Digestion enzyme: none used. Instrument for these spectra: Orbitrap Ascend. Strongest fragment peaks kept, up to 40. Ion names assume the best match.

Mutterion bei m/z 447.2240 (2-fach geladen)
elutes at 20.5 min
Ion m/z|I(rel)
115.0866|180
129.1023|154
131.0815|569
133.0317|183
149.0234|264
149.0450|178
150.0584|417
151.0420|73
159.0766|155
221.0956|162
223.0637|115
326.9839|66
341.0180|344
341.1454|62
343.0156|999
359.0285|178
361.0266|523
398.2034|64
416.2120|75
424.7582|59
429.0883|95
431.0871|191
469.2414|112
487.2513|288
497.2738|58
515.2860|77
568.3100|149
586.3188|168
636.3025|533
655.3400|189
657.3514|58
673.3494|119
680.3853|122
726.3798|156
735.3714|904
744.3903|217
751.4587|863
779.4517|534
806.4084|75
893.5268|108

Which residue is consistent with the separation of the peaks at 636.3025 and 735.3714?
The two peaks differ by 99.0689; this matches valine (V), residue mass 99.0684.

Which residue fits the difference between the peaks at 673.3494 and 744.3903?
Gap of 71.0409 observed, consistent with residue mass 71.0371 for alanine (A).

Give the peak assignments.
131.0815 -> a2, 150.0584 -> y1, 159.0766 -> b2, 221.0956 -> y2, 416.2120 -> int(KEGT), 497.2738 -> b5-H2O, 515.2860 -> b5, 636.3025 -> y6, 655.3400 -> b7-H2O, 673.3494 -> b7, 726.3798 -> b8-H2O, 735.3714 -> y7, 744.3903 -> b8, 806.4084 -> y8

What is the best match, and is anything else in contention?
SAVKEGTAM 0.99

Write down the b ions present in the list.
b2, b5, b7 and b8.